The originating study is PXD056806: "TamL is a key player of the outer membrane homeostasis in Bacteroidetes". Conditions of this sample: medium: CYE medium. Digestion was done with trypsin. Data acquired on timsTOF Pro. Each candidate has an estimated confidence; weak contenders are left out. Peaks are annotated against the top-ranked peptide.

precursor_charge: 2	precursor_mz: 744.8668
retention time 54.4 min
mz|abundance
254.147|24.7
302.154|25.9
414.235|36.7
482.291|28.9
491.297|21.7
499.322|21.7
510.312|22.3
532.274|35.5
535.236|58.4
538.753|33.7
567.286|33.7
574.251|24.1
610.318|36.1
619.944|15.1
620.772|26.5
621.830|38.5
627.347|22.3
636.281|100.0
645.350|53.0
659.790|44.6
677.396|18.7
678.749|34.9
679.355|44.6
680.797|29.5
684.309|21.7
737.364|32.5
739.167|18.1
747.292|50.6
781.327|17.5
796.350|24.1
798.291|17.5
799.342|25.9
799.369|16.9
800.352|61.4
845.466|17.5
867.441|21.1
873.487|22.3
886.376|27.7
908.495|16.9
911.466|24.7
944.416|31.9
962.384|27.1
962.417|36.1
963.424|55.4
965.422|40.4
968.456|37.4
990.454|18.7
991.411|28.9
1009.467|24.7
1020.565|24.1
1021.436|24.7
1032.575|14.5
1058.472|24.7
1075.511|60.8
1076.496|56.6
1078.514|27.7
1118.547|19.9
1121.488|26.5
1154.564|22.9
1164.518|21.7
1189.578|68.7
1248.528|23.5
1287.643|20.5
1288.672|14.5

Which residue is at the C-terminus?
It is lysine (K).

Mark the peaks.
535.24 is y5, 636.28 is y6 +T, 799.34 is y7 +Y, 962.42 is y8 +Y, 1075.51 is y9 +I, 1287.64 is y11 +VL, 414.24 is b4, 781.33 is y7-H2O, 944.42 is y8-H2O, 1058.47 is y9-NH3

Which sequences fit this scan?
SNVLIYYTEDGSK
Certainty: confident, 99%

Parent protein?
Phosphoglucomutase (BKM63_01935, A0A1J7BZD9), residues 514 to 526 (other genes whose proteins hold it: 1).

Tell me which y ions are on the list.
y5, y6, y7, y8, y9 and y11.

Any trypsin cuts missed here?
No, none.